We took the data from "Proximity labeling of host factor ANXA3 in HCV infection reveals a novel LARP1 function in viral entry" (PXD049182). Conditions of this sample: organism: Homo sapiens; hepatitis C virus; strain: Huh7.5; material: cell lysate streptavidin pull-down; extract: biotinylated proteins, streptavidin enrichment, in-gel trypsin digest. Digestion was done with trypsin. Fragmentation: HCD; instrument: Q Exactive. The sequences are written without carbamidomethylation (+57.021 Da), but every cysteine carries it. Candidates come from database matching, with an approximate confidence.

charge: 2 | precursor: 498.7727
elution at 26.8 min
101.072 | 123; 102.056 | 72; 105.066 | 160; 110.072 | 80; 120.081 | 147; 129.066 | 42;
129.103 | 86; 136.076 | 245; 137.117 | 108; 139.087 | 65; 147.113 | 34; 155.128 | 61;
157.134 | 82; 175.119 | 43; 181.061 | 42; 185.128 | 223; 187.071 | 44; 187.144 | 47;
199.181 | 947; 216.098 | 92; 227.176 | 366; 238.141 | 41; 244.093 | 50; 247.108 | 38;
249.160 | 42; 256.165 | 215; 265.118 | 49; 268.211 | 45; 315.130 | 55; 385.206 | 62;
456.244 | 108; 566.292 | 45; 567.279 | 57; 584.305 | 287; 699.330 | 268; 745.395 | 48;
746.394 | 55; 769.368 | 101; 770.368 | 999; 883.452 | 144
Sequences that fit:
* LLADQAEAR[+10.0083], 99%
Modified residues: a heavy SILAC label on R9 | Chemical formula: C35[13C]6H71N9[15N]4O15 | Mass error: +3.3 ppm | Intensity explained: 71% | Cleavages seen: 8 of 8 | Order not fixed by the main ion series: none
Peak assignments:
101.072 | 123 Q immonium; 102.056 | 72 E immonium; 105.066 | 160 ?; 110.072 | 80 ?; 120.081 | 147 ?; 129.066 | 42 ?;
129.103 | 86 ?; 136.076 | 245 ?; 137.117 | 108 ?; 139.087 | 65 ?; 147.113 | 34 ?; 155.128 | 61 ?;
157.134 | 82 ?; 175.119 | 43 ?; 181.061 | 42 ?; 185.128 | 223 y1+; 187.071 | 44 int(AD); 187.144 | 47 ?;
199.181 | 947 a2+; 216.098 | 92 int(DQ-CO); 227.176 | 366 b2+; 238.141 | 41 ?; 244.093 | 50 int(DQ); 247.108 | 38 ?;
249.160 | 42 ?; 256.165 | 215 y2+; 265.118 | 49 ?; 268.211 | 45 ?; 315.130 | 55 int(ADQ); 385.206 | 62 y3+;
456.244 | 108 y4+; 566.292 | 45 y5-H2O+; 567.279 | 57 y5-NH3+; 584.305 | 287 y5+; 699.330 | 268 y6+; 745.395 | 48 ?;
746.394 | 55 ?; 769.368 | 101 ?; 770.368 | 999 y7+; 883.452 | 144 y8+